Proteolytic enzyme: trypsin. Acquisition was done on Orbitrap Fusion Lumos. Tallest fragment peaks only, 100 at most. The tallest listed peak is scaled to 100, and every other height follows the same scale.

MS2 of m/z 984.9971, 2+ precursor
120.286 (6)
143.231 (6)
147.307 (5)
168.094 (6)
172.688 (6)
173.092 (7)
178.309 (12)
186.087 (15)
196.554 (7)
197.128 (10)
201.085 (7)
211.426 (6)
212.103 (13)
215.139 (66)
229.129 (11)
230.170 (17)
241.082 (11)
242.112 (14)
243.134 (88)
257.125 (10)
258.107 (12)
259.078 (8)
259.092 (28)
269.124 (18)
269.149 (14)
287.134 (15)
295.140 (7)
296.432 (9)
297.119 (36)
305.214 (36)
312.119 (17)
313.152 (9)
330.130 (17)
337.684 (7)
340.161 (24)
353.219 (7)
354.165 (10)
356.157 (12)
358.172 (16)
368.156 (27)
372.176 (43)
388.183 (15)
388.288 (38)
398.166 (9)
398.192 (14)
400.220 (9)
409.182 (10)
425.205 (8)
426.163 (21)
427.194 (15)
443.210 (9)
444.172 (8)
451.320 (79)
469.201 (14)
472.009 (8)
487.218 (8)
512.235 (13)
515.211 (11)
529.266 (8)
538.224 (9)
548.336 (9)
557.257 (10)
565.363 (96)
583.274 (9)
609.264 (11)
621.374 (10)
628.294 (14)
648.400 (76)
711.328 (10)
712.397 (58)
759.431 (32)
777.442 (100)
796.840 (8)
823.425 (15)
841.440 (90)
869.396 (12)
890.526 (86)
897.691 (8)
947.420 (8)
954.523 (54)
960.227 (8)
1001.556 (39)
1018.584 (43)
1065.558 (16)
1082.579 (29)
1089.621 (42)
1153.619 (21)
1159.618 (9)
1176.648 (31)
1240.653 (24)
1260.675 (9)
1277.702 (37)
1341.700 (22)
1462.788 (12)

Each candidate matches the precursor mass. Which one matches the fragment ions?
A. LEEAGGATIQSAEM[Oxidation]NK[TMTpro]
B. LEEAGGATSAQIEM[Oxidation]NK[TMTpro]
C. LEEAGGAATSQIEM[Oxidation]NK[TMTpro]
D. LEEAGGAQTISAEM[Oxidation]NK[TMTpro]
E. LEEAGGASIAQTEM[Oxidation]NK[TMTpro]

Choice B (LEEAGGATSAQIEM[Oxidation]NK[TMTpro]). A count of matched b and y ions gives 11 for A, 14 for B, 12 for C, 10 for D and 10 for E.

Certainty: very strong
Peak labels:
186.087 AGG internal
215.139 a2
243.134 b2
257.125 AGGA internal
258.107 EAG internal
269.124 SAQ-H2O internal
287.134 SAQ internal
305.214 whole tag
312.119 EEA-H2O internal
330.130 EEA internal
354.165 b3-H2O
372.176 b3
388.183 TSAQ internal
400.220 SAQI internal
425.205 b4-H2O
443.210 b4
451.320 y1
548.336 y2-NH3
557.257 b6
565.363 y2
628.294 b7
648.400 y3-CH4SO
711.328 b8-H2O
712.397 y3
777.442 y4-CH4SO
823.425 y4-H2O
841.440 y4
869.396 b10-H2O
890.526 y5-CH4SO
954.523 y5
1018.584 y6-CH4SO
1065.558 y6-NH3
1082.579 y6
1089.621 y7-CH4SO
1153.619 y7
1176.648 y8-CH4SO
1240.653 y8
1277.702 y9-CH4SO
1341.700 y9
1462.788 y12-CH4SO